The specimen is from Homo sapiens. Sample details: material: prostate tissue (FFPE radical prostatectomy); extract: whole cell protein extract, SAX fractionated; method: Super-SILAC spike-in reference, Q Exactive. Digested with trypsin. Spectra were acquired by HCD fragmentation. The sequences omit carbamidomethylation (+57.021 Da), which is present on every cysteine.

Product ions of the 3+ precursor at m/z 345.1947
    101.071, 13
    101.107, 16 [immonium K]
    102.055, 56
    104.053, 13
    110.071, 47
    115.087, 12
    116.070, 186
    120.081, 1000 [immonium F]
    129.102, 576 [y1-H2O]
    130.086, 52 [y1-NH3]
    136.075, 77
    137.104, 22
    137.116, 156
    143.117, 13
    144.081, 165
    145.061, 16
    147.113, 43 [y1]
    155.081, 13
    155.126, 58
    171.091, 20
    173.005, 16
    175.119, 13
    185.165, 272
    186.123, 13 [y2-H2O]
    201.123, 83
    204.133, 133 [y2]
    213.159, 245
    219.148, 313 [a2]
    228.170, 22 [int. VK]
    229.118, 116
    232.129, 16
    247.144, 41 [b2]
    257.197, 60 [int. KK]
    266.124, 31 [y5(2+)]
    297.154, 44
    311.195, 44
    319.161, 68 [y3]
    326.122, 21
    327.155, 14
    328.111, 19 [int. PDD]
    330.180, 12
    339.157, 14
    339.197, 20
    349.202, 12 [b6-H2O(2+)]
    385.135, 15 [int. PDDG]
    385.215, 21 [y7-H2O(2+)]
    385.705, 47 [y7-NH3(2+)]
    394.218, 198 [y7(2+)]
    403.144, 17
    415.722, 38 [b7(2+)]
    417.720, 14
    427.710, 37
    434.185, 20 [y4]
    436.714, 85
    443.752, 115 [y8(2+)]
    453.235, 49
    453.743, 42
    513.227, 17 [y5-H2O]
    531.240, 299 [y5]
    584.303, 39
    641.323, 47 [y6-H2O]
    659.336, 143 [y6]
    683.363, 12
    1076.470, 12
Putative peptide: FVKKPDDGK (near certain)
Modified residues: none; Molecular formula: C47H76N12O14; Share of listed intensity explained: 62%; From protein: Lactoylglutathione lyase (GLO1, Q04760); Location: 149-157; Measured neutral mass: 1032.562 Da; Stretches of unproven order: none